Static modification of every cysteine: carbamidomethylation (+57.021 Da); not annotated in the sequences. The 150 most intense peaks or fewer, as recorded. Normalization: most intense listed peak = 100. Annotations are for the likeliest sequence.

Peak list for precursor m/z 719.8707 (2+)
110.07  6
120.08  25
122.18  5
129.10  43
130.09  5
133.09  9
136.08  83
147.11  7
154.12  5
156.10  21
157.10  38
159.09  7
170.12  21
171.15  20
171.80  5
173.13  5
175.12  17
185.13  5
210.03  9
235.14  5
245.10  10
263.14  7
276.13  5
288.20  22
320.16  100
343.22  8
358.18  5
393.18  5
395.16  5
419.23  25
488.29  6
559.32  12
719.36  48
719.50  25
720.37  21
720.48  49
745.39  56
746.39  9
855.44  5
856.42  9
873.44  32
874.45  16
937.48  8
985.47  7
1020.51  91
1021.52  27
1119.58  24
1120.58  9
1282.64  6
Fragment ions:
ion	m/z
y1	175.12
y2	288.20
y4	488.29
y5	559.32
y7	745.39
y8	873.44
y9	1020.51
y10	1119.58
y11	1282.64
b1	157.10
b2	320.16
b3	419.23
y8-H2O	855.44
y8-NH3	856.42
a1	129.10
int. YV-CO	235.14
int. YV	263.14
int. FQ	276.13
immonium F	120.08
immonium Y	136.08
y7 M+1	746.39
y8 M+1	874.45
y9 M+1	1021.52
y10 M+1	1120.58
Putative peptide: (carb)-IYVFQGEAAEIR (0.90)
Modified residues: carbamylation on the N-terminus; Molecular formula: C65H99N17O20; Theoretical neutral mass: 1437.7252 Da; Intensity explained: 68%; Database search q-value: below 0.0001; Protein match: Chondroitin sulfate proteoglycan 4 (Cspg4, Q8VHY0); Taxon: Mus musculus; Precursor neutral mass: 1437.727 Da

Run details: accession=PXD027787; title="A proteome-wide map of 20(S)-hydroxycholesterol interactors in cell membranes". Organism of origin: Mus musculus. A biotinylated, photoreactive chemoproteomics probe mimicking the osteogenic oxysterol 20(S)-hydroxycholesterol was used to map its protein interactors in membranes of living mouse fibroblasts. Probe pulldowns with competition by 20(S)-hydroxycholesterol and related sterols were quantified by TMT multiplexing or label-free analysis. Recorded for this sample: strain: NIH3T3; material: cell lysate; extract: biotinylated 20(S)-hydroxycholesterol probe pulldown. Protease used: trypsin. Tandem mass spectra were obtained by HCD.